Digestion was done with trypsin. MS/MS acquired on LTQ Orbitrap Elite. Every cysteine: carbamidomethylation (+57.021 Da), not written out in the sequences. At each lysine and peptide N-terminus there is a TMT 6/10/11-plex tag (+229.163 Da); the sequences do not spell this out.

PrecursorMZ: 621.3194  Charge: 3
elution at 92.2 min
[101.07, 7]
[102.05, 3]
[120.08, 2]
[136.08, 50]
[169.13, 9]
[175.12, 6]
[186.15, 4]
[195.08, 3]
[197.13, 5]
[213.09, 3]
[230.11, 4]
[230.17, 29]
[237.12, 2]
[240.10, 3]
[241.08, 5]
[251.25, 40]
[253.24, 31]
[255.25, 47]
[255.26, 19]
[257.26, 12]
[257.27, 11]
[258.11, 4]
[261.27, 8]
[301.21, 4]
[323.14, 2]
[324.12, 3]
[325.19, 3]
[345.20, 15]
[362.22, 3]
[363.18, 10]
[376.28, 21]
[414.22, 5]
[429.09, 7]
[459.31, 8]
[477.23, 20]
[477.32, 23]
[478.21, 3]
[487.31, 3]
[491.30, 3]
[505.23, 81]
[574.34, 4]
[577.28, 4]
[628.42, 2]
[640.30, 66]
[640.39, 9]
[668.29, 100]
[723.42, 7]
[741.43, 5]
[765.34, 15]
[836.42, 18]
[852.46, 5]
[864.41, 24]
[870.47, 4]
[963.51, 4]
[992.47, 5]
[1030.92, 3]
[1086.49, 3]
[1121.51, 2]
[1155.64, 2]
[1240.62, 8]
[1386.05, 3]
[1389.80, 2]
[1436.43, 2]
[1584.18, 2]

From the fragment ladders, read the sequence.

Converting the precursor at m/z 621.3194 (3+) to neutral mass gives 1860.936 Da.

For the y series, read from the C-terminus and start from water plus a proton (19.018):
y1 376.28: +357.26 = K(+229.16)
y2 477.32: +101.04 = T
y3 640.39: +163.07 = Y
y4 741.43: +101.04 = T
The whole peptide (MH+) lies 1120.51 above the last y ion, matching a gap, left open

Series: b; read from: N-terminus; start: a proton (1.007):
b1 345.20: +344.19 = D with the terminal +229.16
b2 505.23: +160.03 = C(+57.02)
b3 668.29: +163.06 = Y
b4 765.34: +97.05 = P
b5 864.41: +99.07 = V
b6 992.47: +128.06 = Q
b7 1121.51: +129.04 = E

Matched to DCYPVQETYTK, 1860.933 Da calc.

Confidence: 99%
Peak annotations: 101.07 (imm(Q)); 102.05 (imm(E)); 136.08 (imm(Y)); 169.13 (internal-PV-CO); 197.13 (internal-PV); 230.11 (internal-QE-CO); 230.17 (intact tag); 240.10 (internal-QE-H2O); 258.11 (internal-QE); 325.19 (internal-PVQ); 345.20 (b1); 376.28 (y1); 459.31 (y2-H2O); 477.23 (a2); 477.32 (y2); 505.23 (b2); 640.30 (a3); 640.39 (y3); 668.29 (b3); 723.42 (y4-H2O); 741.43 (y4); 765.34 (b4); 836.42 (a5); 852.46 (y5-H2O); 864.41 (b5); 992.47 (b6); 1121.51 (b7)